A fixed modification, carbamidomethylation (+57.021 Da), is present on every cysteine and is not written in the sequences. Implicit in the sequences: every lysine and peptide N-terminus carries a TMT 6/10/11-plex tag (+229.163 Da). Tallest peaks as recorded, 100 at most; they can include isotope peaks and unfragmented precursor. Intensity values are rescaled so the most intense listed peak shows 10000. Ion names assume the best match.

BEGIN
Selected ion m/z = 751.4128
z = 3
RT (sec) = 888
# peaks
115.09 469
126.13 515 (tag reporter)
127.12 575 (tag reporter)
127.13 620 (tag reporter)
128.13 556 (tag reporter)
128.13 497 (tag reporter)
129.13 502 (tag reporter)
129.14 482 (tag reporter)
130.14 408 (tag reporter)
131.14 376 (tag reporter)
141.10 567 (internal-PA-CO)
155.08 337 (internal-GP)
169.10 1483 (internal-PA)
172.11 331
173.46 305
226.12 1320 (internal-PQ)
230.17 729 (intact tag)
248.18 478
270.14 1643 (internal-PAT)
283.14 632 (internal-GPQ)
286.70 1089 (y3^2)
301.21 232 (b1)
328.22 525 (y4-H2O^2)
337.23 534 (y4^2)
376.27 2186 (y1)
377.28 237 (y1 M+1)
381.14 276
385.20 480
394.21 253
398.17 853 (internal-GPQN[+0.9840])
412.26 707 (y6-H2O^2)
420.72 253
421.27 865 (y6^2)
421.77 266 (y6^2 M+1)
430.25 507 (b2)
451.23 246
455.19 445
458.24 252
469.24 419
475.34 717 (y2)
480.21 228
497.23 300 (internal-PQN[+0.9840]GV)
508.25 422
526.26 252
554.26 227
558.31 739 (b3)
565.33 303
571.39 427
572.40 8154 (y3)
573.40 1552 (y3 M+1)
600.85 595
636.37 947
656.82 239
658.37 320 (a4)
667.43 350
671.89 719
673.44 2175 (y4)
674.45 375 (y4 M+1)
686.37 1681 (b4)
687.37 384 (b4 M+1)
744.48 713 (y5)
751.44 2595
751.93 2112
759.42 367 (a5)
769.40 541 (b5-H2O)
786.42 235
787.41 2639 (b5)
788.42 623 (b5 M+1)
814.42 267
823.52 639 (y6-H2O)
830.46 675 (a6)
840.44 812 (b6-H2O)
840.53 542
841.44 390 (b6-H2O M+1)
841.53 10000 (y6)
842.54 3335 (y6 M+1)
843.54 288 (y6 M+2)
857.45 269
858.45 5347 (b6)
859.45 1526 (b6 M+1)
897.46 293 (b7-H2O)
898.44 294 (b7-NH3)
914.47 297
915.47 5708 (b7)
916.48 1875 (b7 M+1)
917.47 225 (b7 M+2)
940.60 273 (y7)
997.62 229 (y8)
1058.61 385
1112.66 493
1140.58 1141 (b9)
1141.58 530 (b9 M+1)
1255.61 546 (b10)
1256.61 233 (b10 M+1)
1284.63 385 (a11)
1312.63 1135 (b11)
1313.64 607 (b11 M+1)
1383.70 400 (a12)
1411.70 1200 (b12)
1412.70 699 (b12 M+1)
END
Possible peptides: {"AEQQTAGPQN[+0.9840]GVPATPVK": "secure, 99%"}
Modified residues: deamidation on N10
Elemental formula: C92[13C]8H164N24[15N]2O32
Monoisotopic mass: 2251.2214 Da
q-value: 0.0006
Source protein: Protein MLP1 homolog (MLP1, G0SA56)

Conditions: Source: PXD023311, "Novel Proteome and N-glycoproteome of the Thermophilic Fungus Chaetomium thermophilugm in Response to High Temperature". Taxonomy: Thermochaetoides thermophila. The sample: strain: CGMCC 3.17990; material: mycelium; medium: CCM medium; time: 3 days growth; temperature: 30, 50 and 55 °C mixed in one TMT set; fraction: 11. Proteins were digested with trypsin. Acquired on Q Exactive Plus with HCD.